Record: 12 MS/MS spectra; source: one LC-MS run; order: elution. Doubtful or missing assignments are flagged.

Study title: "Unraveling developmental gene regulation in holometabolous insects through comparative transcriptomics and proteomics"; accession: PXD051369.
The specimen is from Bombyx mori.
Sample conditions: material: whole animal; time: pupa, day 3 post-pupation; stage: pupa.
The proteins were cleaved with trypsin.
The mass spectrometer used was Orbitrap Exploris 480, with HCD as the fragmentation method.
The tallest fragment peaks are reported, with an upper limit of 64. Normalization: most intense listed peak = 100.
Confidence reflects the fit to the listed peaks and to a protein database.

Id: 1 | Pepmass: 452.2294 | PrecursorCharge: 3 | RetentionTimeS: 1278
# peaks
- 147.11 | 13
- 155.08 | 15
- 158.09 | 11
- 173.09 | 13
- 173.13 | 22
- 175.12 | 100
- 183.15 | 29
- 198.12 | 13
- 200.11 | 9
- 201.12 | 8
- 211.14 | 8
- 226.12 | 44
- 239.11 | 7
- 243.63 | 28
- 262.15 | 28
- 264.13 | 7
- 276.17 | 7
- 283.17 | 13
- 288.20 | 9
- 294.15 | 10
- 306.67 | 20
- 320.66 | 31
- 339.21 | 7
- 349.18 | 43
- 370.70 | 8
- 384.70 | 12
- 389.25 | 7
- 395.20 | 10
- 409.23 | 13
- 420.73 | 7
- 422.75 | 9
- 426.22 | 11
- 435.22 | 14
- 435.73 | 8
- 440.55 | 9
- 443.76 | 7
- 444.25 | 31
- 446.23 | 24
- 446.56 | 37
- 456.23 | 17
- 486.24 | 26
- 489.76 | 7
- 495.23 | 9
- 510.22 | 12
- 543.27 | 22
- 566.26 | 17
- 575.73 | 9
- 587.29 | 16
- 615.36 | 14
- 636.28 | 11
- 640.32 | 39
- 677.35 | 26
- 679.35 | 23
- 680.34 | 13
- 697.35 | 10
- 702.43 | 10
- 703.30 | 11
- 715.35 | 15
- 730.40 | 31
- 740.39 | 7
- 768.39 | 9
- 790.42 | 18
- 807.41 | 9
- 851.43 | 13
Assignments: none made
Suggested sequence: not identified

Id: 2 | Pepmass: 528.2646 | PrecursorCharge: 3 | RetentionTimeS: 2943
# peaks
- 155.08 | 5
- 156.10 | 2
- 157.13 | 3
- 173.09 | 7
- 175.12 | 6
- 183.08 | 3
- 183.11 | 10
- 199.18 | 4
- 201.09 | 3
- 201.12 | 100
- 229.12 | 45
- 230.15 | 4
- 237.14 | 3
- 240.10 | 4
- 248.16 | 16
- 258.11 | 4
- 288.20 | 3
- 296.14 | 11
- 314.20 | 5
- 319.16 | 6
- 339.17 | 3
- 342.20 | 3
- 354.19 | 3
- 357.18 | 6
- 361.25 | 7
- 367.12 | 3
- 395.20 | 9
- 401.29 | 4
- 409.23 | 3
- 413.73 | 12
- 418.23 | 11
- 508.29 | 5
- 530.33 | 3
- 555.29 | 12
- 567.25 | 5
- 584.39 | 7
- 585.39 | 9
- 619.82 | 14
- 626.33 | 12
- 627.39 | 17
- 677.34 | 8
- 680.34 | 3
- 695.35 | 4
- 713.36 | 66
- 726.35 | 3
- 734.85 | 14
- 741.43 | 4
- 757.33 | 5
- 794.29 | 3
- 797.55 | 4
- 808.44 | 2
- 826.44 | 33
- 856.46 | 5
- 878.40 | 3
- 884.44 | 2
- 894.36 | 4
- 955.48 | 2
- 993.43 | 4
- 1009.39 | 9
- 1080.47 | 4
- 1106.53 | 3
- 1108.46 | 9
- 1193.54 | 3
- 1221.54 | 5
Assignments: 248.16 y2 +TK, 361.25 y3 +L, 619.82 y10 2+, 677.34 y11 2+ +D, 734.85 y12 2+ +D, 229.12 b2 +LD, 1221.54 b10, 230.15 y2-H2O, 201.12 a2, 1193.54 a10
Suggested sequence: LDDYREDSQVLTK selected as M+1, 75%

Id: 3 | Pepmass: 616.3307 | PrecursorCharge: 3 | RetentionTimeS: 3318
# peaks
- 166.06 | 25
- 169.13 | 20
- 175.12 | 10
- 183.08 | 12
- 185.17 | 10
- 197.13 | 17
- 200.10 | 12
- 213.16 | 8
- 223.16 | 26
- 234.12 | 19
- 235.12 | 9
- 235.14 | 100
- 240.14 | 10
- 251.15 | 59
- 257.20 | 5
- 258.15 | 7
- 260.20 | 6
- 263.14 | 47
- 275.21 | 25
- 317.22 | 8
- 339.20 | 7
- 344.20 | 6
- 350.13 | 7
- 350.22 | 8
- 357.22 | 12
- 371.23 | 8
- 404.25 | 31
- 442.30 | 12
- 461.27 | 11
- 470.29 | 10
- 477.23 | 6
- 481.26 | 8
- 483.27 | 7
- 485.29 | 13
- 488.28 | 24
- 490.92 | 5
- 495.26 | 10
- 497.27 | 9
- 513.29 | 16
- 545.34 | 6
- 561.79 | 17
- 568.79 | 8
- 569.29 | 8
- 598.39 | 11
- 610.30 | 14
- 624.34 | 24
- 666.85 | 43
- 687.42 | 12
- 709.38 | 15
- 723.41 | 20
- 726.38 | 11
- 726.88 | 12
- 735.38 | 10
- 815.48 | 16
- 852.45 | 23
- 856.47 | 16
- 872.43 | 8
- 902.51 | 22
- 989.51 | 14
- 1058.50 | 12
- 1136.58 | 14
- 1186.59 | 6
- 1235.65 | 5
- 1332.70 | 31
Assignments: 275.21 y2 +KK, 404.25 y3 +E, 461.27 y4 +G, 624.34 y5 +Y, 723.41 y6 +V, 852.45 y7 +E, 989.51 y8 +H, 495.26 y8 2+, 1136.58 y9 +F, 568.79 y9 2+, 1235.65 y10 +V, 1332.70 y11 +P, 666.85 y11 2+, 735.38 y12 2+ +H, 263.14 b2 +YV, 513.29 b4 +LH, 856.47 b7 +PVF, 497.27 b8 2+ +H, 561.79 b9 2+ +E, 257.20 y2-H2O, 726.38 y12-H2O 2+, 235.14 a2, 485.29 a4, 169.13 internal PV-CO, 185.17 internal VL-CO, 197.13 internal PV, 213.16 internal VL, 223.16 internal LH-CO, 235.12 internal HP, 240.14 internal EK-H2O, 251.15 internal LH, 258.15 internal EK, 344.20 internal PVF, 350.13 internal YGE, 350.22 internal VLH, 481.26 internal HPVF, 610.30 internal PVFHE, 569.29 y9 2+ M+1, 726.88 y12-H2O 2+ M+1
Suggested sequence: YVLHPVFHEVYGEKK selected as M+2, 99%

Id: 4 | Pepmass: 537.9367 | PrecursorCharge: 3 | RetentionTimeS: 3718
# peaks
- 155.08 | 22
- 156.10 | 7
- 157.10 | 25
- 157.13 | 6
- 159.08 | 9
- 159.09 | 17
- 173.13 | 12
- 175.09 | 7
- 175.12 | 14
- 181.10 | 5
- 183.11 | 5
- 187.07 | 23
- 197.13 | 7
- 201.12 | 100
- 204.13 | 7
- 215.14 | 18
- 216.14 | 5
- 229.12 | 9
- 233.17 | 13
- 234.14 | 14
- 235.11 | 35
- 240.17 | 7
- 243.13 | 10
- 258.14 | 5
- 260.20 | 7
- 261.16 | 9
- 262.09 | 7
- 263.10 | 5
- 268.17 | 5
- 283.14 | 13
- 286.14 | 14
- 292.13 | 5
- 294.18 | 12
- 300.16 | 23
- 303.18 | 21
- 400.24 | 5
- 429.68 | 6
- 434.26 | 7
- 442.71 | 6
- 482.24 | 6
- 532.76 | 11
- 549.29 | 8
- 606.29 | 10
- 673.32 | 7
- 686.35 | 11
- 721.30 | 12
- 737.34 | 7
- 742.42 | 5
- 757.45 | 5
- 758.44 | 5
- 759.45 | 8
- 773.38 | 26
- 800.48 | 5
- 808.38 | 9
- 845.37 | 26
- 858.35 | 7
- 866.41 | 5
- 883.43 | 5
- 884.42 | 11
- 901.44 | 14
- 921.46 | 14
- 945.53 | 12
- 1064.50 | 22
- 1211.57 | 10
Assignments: 234.14 y2 +SK, 434.26 y4 +SL, 549.29 y5 +D, 686.35 y6 +H, 773.38 y7 +S, 901.44 y8 +Q, 1064.50 y9 +Y, 532.76 y9 2+, 1211.57 y10 +F, 606.29 y10 2+, 157.10 b2 +VG, 286.14 b3 +E, 216.14 y2-H2O, 883.43 y8-H2O, 884.42 y8-NH3, 442.71 y8-NH3 2+, 258.14 a3, 300.16 internal GEL
Suggested sequence: VGELFYQSHDSLSK selected as M+2, 99%

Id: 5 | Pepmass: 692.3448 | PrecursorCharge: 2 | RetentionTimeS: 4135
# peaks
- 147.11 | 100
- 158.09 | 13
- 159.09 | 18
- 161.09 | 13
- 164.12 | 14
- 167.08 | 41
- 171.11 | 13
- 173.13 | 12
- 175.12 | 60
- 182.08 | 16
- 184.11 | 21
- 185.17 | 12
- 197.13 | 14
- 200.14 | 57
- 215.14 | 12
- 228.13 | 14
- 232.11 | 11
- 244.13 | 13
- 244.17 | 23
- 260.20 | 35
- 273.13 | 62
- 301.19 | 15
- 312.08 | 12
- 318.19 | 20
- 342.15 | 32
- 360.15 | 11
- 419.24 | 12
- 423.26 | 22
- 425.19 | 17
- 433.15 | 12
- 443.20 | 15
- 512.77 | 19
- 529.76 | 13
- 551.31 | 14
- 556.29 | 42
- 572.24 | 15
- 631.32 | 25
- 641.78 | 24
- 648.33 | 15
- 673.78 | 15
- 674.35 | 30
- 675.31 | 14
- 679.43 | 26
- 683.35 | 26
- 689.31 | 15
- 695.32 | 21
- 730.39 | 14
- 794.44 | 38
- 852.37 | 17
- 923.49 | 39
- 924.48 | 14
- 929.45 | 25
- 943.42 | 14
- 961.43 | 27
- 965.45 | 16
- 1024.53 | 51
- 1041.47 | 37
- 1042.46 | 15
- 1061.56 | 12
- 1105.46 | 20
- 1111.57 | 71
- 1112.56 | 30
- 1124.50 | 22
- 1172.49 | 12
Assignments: 147.11 y1 +K, 260.20 y2 +L, 423.26 y3 +Y, 794.44 y6 +DKQ, 923.49 y7 +E, 1024.53 y8 +T, 512.77 y8 2+, 1111.57 y9 +S, 556.29 y9 2+, 273.13 b2 +[Formyl]-IM, 360.15 b3 +S, 961.43 b8, 1124.50 b9 +Y, 342.15 b3-H2O, 443.20 b4-H2O, 572.24 b5-H2O, 943.42 b8-H2O, 244.13 internal DK, 433.15 internal STED
Suggested sequence: [Formyl]-IMSTEDKQYLK, 85%

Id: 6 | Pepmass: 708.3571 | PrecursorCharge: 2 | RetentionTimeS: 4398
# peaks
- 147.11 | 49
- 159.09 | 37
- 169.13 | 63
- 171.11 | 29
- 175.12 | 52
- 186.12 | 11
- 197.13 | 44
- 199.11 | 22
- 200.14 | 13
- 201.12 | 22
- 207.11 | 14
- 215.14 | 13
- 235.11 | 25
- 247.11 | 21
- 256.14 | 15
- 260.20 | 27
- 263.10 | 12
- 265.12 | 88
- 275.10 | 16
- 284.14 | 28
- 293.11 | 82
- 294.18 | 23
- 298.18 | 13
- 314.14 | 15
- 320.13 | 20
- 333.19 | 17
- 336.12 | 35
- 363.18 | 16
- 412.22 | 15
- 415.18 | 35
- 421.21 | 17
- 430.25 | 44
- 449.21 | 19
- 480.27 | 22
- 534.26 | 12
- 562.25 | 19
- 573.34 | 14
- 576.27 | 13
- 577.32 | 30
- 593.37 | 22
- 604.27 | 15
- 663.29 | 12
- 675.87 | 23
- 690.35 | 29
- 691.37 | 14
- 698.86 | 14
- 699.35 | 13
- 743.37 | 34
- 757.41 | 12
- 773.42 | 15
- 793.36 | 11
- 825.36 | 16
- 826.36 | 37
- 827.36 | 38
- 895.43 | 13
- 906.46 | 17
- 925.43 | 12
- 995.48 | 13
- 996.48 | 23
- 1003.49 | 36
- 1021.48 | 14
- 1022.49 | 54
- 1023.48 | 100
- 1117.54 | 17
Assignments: 147.11 y1 +K, 333.19 y2 +W, 430.25 y3 +P, 743.37 y6 +PTD, 1003.49 y8 +PY, 1117.54 y9 +N, 199.11 b2 +TP, 298.18 b3 +V, 412.22 b4 +N, 363.18 y6-H2O 2+, 171.11 a2, 314.14 internal PTD, 159.09 immonium W
Suggested sequence: TPVNPYPTDPWK selected as M+1, 99%

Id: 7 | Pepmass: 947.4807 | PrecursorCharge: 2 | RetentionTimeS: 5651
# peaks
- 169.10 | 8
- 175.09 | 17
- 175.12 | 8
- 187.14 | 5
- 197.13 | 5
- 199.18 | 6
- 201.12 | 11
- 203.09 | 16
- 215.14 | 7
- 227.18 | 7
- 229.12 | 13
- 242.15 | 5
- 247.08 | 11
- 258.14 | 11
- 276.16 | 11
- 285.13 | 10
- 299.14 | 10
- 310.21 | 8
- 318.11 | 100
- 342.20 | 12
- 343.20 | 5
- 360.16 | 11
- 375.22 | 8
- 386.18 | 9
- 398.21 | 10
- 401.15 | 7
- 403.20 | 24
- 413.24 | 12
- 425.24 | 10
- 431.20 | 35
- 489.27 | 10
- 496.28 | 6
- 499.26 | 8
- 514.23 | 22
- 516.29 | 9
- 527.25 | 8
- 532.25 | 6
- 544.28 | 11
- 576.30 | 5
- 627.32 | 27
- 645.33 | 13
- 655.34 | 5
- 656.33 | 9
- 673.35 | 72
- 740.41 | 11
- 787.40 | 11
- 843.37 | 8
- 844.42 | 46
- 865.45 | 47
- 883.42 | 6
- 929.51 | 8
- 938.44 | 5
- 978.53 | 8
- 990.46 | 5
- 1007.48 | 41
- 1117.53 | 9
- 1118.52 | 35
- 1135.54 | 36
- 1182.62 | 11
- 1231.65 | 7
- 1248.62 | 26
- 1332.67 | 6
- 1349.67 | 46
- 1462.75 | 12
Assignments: 276.16 y2 +EK, 375.22 y3 +V, 489.27 y4 +N, 576.30 y5 +S, 673.35 y6 +P, 787.40 y7 +N, 844.42 y8 +G, 1007.48 y9 +Y, 1135.54 y10 +Q, 1248.62 y11 +I, 1349.67 y12 +T, 1462.75 y13 +L, 203.09 b2 +AM, 318.11 b3 +D, 431.20 b4 +L, 544.28 b5 +L, 645.33 b6 +T, 258.14 y2-H2O, 655.34 y6-H2O, 656.33 y6-NH3, 990.46 y9-NH3, 1117.53 y10-H2O, 1118.52 y10-NH3, 627.32 b6-H2O, 740.41 b7-H2O, 175.09 a2, 403.20 a4, 187.14 internal LT-CO, 197.13 internal LT-H2O, 199.18 internal LL-CO, 201.12 internal DL-CO, 215.14 internal LT, 227.18 internal LL, 229.12 internal DL, 242.15 internal IQ, 247.08 internal MD, 299.14 internal NPS, 342.20 internal DLL, 360.16 internal MDL, 398.21 internal PSNV, 527.25 internal PSNVE
Suggested sequence: AMDLLTIQYGNPSNVEK selected as M+1, 99%

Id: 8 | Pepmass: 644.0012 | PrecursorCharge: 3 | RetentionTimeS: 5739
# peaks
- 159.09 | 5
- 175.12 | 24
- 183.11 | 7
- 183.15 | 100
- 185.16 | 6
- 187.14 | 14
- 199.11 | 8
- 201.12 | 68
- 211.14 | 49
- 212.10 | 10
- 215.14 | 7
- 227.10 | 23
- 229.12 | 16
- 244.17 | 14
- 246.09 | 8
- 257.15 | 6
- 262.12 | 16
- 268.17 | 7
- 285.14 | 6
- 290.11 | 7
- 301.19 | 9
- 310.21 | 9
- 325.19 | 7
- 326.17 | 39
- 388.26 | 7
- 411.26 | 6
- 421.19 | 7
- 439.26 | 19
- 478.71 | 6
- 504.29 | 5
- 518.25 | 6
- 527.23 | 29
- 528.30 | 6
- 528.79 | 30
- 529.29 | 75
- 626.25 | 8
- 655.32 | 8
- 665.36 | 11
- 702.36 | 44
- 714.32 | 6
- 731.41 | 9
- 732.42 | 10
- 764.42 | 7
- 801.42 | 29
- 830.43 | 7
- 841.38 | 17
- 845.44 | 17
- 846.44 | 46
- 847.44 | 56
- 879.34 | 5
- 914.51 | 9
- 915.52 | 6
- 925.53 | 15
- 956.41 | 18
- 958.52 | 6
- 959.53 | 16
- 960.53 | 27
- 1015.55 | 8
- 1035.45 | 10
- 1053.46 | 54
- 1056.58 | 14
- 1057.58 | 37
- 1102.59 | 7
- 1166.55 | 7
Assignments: 175.12 y1 +R, 702.36 y7, 801.42 y8 +V, 914.51 y9 +L, 1015.55 y10 +T, 1102.59 y11 +S, 665.36 y13 2+ +NL, 246.09 b2 +MN, 714.32 b7
Suggested sequence: MNSVAPNLSTLVGDQVGAR selected as M+1, 90%

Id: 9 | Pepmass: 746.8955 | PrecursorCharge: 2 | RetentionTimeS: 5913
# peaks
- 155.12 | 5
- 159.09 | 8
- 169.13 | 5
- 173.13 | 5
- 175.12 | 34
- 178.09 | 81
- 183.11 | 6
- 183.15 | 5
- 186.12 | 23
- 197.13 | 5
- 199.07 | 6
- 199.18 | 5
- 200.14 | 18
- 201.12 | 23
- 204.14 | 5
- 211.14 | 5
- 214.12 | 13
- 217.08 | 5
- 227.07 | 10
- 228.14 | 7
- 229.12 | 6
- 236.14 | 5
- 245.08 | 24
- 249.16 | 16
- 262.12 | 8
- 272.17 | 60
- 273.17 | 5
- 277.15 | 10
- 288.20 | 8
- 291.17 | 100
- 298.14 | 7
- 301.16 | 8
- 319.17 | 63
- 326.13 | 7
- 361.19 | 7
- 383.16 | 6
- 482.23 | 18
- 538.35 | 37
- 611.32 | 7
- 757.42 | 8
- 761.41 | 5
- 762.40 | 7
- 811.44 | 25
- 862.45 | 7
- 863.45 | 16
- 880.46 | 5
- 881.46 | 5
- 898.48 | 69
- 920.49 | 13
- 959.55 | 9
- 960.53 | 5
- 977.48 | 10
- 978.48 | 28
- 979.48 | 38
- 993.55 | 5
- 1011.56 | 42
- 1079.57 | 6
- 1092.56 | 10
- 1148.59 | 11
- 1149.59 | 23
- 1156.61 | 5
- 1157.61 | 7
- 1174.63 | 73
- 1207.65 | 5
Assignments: 175.12 y1 +R, 288.20 y2 +I, 538.35 y4 +HI, 811.44 y7 +GTD, 898.48 y8 +S, 1011.56 y9 +L, 1174.63 y10 +Y, 319.17 b2 +[Acetyl]-YI, 482.23 b3 +Y, 881.46 y8-NH3, 993.55 y9-H2O, 1156.61 y10-H2O, 301.16 b2-H2O, 178.09 a1, 291.17 a2, 173.13 internal LS-CO, 183.11 internal LS-H2O, 199.07 internal TD-H2O, 201.12 internal LS, 217.08 internal TD, 249.16 internal IY-CO, 277.15 internal IY, 1157.61 y10-H2O M+1
Suggested sequence: [Acetyl]-YIYLSGTDHIIR, 80%

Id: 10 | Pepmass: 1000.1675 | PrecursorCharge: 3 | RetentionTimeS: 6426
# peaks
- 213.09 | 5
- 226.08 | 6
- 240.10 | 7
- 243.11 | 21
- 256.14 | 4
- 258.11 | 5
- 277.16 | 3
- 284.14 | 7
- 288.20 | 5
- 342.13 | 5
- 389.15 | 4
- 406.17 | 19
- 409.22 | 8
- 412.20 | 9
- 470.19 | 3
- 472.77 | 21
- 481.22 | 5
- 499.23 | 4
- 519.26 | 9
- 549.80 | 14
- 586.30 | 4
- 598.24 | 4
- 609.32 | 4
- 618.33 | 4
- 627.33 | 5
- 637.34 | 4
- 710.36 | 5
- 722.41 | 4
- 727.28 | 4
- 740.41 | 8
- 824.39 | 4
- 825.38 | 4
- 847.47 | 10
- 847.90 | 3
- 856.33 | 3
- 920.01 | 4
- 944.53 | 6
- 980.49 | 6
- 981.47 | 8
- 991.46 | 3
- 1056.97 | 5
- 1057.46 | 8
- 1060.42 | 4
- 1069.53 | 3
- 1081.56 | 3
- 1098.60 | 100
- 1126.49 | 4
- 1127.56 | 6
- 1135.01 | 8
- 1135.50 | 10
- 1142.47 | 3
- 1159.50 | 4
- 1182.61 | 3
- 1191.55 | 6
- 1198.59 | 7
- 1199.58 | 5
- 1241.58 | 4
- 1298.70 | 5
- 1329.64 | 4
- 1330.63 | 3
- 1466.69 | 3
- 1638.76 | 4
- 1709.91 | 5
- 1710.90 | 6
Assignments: 288.20 y2 +LR, 637.34 y5 +YGE, 847.47 y7 +PI, 944.53 y8 +P, 472.77 y8 2+, 1098.60 y10 +PG, 549.80 y10 2+, 1298.70 y12 +SI, 1709.91 y15 +PWQ, 1060.42 b8, 1159.50 b9 +V, 1081.56 y10-NH3, 1182.61 y20-NH3 2+, 213.09 b2-H2O, 342.13 b3-H2O, 470.19 b4-H2O, 598.24 b5-H2O, 727.28 b6-H2O, 856.33 b7-H2O, 1142.47 b9-NH3, 240.10 internal EQ-H2O, 256.14 internal PW-CO, 258.11 internal EQ, 277.16 internal IY, 284.14 internal PW, 412.20 internal PWQ, 499.23 internal PWQS, 1710.90 y15 M+1
Suggested sequence: ETEQQEEWVKPWQSIPGPPIYGELR selected as M+2, 85%

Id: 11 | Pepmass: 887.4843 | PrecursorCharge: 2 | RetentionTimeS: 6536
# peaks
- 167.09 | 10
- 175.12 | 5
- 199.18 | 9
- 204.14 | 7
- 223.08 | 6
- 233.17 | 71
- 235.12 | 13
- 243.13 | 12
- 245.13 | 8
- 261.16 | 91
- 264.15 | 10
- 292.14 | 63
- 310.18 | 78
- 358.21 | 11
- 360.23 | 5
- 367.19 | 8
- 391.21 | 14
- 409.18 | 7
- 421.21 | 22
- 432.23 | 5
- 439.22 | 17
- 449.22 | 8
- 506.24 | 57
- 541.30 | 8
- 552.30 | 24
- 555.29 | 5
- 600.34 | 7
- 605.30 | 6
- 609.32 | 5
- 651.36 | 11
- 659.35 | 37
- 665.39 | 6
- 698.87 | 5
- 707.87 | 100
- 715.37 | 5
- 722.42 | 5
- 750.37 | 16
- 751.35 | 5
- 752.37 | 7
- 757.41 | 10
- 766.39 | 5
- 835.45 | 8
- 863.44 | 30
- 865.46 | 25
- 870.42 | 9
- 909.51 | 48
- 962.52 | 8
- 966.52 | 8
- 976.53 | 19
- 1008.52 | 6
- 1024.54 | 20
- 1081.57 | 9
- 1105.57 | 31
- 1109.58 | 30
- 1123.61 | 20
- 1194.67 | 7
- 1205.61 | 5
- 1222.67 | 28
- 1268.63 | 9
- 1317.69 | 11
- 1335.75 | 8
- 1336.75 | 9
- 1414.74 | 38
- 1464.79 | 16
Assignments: 310.18 y2 +YK, 439.22 y3 +E, 552.30 y4 +L, 665.39 y5 +I, 909.51 y7 +PF, 1024.54 y8 +D, 1123.61 y9 +V, 1317.69 y10 +H[Carbamidomethyl], 659.35 y10 2+, 1414.74 y11 +P, 707.87 y11 2+, 757.41 y12 2+ +V, 261.16 b2 +FL, 360.23 b3 +V, 651.36 b5 +PH[Carbamidomethyl], 865.46 b7 +VD, 962.52 b8 +P, 1109.58 b9 +F, 555.29 b9 2+, 1222.67 b10 +I, 1335.75 b11 +L, 1464.79 b12 +E, 421.21 y3-H2O, 698.87 y11-H2O 2+, 233.17 a2, 1194.67 a10, 243.13 internal LE, 245.13 internal PF, 264.15 internal PH[Carbamidomethyl]-CO, 292.14 internal PH[Carbamidomethyl], 358.21 internal PFI, 391.21 internal VPH[Carbamidomethyl], 409.18 internal H[Carbamidomethyl]VD, 506.24 internal PH[Carbamidomethyl]VD, 600.34 internal PFILE, 1336.75 b11 M+1
Suggested sequence: FLVPH[Carbamidomethyl]VDPFILEYK, 75%

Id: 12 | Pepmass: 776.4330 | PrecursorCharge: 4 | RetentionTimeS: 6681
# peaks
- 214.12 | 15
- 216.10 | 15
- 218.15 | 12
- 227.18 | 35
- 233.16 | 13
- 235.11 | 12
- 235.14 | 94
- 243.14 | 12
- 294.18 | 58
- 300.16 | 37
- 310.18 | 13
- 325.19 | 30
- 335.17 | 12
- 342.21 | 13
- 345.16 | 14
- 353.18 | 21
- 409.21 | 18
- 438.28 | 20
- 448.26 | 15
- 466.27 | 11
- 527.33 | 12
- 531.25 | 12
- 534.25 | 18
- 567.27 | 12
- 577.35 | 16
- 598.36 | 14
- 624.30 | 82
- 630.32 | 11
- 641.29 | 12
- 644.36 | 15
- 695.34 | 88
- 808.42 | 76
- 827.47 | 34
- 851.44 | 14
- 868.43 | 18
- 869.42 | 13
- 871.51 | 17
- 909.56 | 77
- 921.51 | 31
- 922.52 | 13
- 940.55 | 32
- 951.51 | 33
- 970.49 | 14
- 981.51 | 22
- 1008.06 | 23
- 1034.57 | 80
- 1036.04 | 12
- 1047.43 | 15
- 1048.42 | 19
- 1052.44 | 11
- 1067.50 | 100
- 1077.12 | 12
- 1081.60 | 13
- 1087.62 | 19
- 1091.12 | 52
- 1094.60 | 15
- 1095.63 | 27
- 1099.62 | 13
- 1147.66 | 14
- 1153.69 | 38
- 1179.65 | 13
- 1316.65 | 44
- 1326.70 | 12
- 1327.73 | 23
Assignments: 294.18 y2 +FK, 409.21 y3 +D, 567.27 y5 +SA, 624.30 y6 +G, 695.34 y7 +A, 808.42 y8 +L, 921.51 y9 +I, 951.51 y19 2+, 1008.06 y20 2+ +I, 1081.60 y21 2+ +F, 527.33 b5, 598.36 b6 +A, 827.47 b8 +TQ, 940.55 b9 +L, 1087.62 b10 +F, 1034.57 b20 2+, 1091.12 b21 2+ +L, 1147.66 b22 2+ +I, 214.12 internal NV, 216.10 internal AGS, 227.18 internal LI, 300.16 internal VAE
Suggested sequence: KVAEVATQLFISADRPNVAGLILAGSADFK selected as M+1, 90%